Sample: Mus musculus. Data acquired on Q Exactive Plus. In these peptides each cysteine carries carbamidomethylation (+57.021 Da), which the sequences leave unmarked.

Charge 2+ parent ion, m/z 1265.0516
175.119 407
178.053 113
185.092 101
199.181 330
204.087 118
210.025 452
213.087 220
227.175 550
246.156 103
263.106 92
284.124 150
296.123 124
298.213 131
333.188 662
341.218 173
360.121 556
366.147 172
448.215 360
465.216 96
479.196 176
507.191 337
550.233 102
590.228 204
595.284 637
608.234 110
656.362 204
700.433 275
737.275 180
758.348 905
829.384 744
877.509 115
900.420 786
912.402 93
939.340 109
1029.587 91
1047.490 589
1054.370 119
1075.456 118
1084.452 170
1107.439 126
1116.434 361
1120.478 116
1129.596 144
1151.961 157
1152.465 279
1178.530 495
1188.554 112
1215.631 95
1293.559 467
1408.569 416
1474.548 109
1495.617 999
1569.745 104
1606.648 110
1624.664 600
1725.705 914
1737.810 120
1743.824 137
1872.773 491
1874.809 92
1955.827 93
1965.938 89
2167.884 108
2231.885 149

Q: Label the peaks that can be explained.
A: 175.119 y1 | 185.092 internal-PD-CO | 199.181 a2 | 213.087 internal-PD | 227.175 b2 | 246.156 y2 | 263.106 internal-FD | 284.124 internal-APD | 298.213 b3 | 333.188 y3 | 360.121 internal-PDM[Oxidation] | 448.215 y4 | 507.191 internal-PDM[Oxidation]F | 595.284 y5 | 608.234 internal-PDM[Oxidation]FT | 737.275 internal-PDM[Oxidation]FTE | 758.348 y6 | 829.384 y7 | 900.420 y8 | 1047.490 y9 | 1107.439 y19-H2O++ | 1151.961 y20++ | 1152.465 y20++ isotope | 1178.530 y10 | 1293.559 y11 | 1495.617 y13 | 1606.648 y14-H2O | 1624.664 y14 | 1725.705 y15 | 1872.773 y16 | 1955.827 y17-CH4SO | 2167.884 y19-CH4SO | 2231.885 y19

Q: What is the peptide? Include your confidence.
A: ILAPDM[Oxidation]FTESDDMFAAYFDSAR (prob. 0.99)

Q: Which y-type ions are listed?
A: y1, y2, y3, y4, y5, y6, y7, y8, y9, y10, y11, y13, y14, y15, y16, y19 and y20.

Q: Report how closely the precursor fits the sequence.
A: The calculated m/z comes out at 1265.0511, for an error of +0.4 ppm.